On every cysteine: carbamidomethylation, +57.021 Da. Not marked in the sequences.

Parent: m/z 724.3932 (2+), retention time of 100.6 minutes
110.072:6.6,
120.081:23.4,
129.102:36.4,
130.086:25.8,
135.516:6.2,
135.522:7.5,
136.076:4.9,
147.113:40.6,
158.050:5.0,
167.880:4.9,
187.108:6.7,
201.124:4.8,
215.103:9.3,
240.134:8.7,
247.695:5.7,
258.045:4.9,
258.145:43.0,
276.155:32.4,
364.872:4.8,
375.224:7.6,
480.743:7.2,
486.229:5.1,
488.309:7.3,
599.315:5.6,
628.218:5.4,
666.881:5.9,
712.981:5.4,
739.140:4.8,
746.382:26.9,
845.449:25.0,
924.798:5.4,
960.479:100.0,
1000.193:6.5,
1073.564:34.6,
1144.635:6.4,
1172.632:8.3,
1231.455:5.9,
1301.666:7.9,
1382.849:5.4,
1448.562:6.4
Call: DVRDLFVDLVEK (99%)
Calculated monoisotopic mass: 1446.7718 Da
Mass error: +0.0 ppm
Intensity explained: 81%
Backbone bonds with an ion: 10 of 11
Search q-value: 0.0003
Protein: Acidic fibroblast growth factor intracellular-binding protein (Fibp, Q9JI19)
Location: 291-302
Taxon: Mus musculus
Observed mass: 1446.772 Da
Order taken from the database: R3-D4
Fragment matches:
immonium F 120.08
y1-H2O 129.10
y1-NH3 130.09
y1 147.11
a2 187.11
b2 215.10
y2-H2O 258.15
y2 276.16
y3 375.22
b8^2 480.74
b4 486.23
y4 488.31
b5 599.32
y11^2 666.88
b6 746.38
b7 845.45
b8 960.48
b9 1073.56
a10 1144.64
b10 1172.63
b11 1301.67

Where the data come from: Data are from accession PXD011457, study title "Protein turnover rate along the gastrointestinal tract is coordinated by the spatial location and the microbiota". The sample comes from Mus musculus. Recorded for this sample: fraction: SAX fraction pH 3. For digestion, trypsin was used. Peptide fragmentation: HCD.